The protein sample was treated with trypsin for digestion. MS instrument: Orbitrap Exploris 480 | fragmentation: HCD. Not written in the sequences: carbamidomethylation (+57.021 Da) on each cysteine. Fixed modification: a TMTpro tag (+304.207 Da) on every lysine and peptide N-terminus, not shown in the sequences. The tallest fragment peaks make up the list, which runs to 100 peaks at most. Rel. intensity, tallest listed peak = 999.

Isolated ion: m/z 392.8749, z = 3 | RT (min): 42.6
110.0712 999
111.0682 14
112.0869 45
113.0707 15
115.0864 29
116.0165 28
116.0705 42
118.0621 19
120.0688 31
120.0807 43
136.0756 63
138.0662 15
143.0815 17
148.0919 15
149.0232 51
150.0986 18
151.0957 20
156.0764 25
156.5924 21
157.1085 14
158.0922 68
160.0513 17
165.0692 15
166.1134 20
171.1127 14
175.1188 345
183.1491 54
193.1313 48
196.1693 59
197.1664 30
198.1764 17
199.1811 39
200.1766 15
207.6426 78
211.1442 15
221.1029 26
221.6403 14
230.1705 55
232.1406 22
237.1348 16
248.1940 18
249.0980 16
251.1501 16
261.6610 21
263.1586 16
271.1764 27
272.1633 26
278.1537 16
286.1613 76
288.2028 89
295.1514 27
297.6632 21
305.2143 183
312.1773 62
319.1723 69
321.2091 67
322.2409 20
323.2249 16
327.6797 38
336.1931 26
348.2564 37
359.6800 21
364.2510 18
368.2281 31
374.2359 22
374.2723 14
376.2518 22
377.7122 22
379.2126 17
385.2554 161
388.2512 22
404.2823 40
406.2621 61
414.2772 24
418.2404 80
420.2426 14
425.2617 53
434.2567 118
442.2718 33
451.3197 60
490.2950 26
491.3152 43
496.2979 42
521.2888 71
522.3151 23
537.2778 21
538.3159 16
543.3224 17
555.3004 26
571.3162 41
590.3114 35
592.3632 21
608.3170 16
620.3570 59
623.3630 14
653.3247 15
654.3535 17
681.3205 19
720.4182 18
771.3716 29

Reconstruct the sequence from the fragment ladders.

In neutral form, the 3+ precursor at m/z 392.8749 has a mass of 1175.603 Da.

Stepping through the y ions from the C-terminus, beginning from water plus a proton (19.018):
y1 175.1188: +156.1010 = R
y2 312.1773: +137.0585 = H
y3 425.2617: +113.0844 = L/I
y4 496.2979: +71.0362 = A
End of the y ladder to MH+: 680.31 = an unresolved gap

b ladder, read from the N-terminal end, beginning with a proton (1.007):
b1 406.2621: +405.2548 = T with the terminal +304.21
b2 521.2888: +115.0267 = D
b3 681.3205: +160.0317 = C(+57.02)

The spectrum matches TDCALHR, whose calculated mass is 1175.604 Da. Caveat: nothing in these steps tells L from I.

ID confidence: 0.98
Assignments:
| m/z | ion |
|---|---|
| 175.1188 | y1 |
| 312.1773 | y2 |
| 156.5924 | y2(2+) |
| 425.2617 | y3 |
| 496.2979 | y4 |
| 406.2621 | b1 |
| 521.2888 | b2 |
| 681.3205 | b3 |
| 157.1085 | y1-H2O |
| 158.0922 | y1-NH3 |
| 295.1514 | y2-NH3 |
| 653.3247 | a3 |
| 110.0712 | Imm-H |
| 112.0869 | Imm-R-NH3 |
| 305.2143 | tag ion |
Probable second peptide in the scan: VSEHVGSR (3+, m/z 392.22): y3 319.1723, y4 418.2404, b2 491.3152, y5 555.3004, b3 620.3570, y7 771.3716